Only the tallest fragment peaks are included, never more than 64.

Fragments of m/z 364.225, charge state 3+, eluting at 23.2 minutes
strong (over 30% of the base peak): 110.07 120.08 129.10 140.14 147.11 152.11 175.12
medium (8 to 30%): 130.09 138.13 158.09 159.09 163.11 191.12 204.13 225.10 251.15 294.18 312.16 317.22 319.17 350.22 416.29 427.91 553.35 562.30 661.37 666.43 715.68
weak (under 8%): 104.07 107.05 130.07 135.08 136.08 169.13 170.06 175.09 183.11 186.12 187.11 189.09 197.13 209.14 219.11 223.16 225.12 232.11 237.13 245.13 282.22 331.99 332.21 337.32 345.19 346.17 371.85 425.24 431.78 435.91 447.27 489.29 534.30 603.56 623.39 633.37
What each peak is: y(1) (147.11), y(2) (204.13), y(3) (317.22), y(4) (416.29), y(5) (553.35), y(6) (666.43), y(7)^2 (431.78), y(8)^2 (489.29), b(3) (425.24), y(1)-H2O (129.10), y(1)-NH3 (130.09), y(2)-H2O (186.12), y(2)-NH3 (187.11), LHV internal (350.22), K[+68.0262]LH internal (447.27), DK[+68.0262]LH internal (562.30), H immonium (110.07)
Top candidate: LDK[+68.0262]LHVLGK - 99%
Cleavages seen: 8 of 8
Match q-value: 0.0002
From protein: Quinone-dependent D-lactate dehydrogenase (dld, P06149)
Position in protein: 104-112
Species: Escherichia coli
Precursor neutral mass: 1089.653 Da
Order not shown by the fragments: none

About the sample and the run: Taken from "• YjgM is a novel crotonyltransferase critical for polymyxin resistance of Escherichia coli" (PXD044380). The biological material was derived from Escherichia coli. Conditions of this sample: material: whole-cell protein; genotype: wild type; extract: crotonyl-lysine peptide enrichment. The digesting enzyme was trypsin. Tandem mass spectra were obtained on Q Exactive by means of HCD fragmentation.